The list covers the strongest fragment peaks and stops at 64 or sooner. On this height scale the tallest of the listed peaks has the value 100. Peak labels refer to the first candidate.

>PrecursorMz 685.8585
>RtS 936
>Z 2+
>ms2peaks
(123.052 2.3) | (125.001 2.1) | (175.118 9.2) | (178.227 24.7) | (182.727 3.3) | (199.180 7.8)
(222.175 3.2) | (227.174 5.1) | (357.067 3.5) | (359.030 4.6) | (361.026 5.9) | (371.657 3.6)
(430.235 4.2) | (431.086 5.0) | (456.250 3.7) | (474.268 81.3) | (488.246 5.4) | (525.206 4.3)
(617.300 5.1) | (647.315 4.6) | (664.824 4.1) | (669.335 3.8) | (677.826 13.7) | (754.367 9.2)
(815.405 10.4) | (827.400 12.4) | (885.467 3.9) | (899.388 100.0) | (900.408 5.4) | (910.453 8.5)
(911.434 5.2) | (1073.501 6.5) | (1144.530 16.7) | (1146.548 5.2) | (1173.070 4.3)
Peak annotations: 1144.530 = y10, 175.118 = y1, 910.453 = y8, 199.180 = a2, 1073.501 = y9, 488.246 = y4, 227.174 = b2, 617.300 = y5
Assignment: IIAYGVHESPER, probability 0.99
Mods: none
Monoisotopic mass: 1369.6990 Da
Precursor error: +2.5 ppm
Backbone bonds with an ion: 6 of 11
Precursor neutral mass: 1369.702 Da
Residues whose order the peaks leave open: G5-H7, S9-E11

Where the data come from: Sample organism: Pyropia haitanensis. Conditions of this sample: material: thalli; treatment: hydrated (control). Enzyme: trypsin. Fragment spectra were generated by HCD and measured on Orbitrap Fusion Lumos.